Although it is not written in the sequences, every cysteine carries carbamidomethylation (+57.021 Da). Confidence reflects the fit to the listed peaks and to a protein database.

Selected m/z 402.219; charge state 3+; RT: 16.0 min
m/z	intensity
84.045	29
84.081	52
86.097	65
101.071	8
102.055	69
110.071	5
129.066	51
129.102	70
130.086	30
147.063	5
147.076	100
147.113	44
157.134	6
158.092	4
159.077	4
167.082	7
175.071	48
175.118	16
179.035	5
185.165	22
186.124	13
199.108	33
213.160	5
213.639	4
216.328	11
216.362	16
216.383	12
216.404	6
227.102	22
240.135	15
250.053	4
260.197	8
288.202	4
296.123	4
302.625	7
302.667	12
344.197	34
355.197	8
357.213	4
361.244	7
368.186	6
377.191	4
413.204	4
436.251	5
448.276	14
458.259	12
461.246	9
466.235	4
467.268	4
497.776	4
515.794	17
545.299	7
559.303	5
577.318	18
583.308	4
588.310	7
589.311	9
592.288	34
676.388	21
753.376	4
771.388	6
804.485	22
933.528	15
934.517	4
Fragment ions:
- 84.045: imm. E-H2O
- 84.081: imm. K-NH3
- 86.097: imm. L/I
- 102.055: imm. E
- 129.102: y_1-H2O
- 130.086: y_1-NH3
- 147.076: a_2
- 147.113: y_1
- 175.071: b_2
- 260.197: y_2
- 344.197: y_9+++
- 355.197: internal-PEK
- 357.213: internal-EKV
- 361.244: y_3
- 448.276: y_4
- 458.259: y_8-H2O++
- 467.268: y_8++
- 515.794: y_9++
- 559.303: y_10++
- 577.318: y_5
- 583.308: internal-PEKVE
- 676.388: y_6
- 804.485: y_7
- 933.528: y_8
ID: SSPEKVESTIK
P(correct): 99%
Mods: none
Monoisotopic mass: 1203.6347 Da
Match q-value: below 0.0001
From protein: Probable mannose-6-phosphate isomerase (PMIH, Q9GP38)
Protein positions: 192-202
Organism: Echinococcus multilocularis
Observed mass: 1203.635 Da

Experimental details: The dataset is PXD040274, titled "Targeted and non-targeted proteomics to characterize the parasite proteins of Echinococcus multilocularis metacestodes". The specimen is from Echinococcus multilocularis. Sample details: material: metacestode vesicle tissue; method: nanoLC C18, Q Exactive, data-dependent label-free. The protease here was trypsin. The technique used to fragment the peptides was HCD.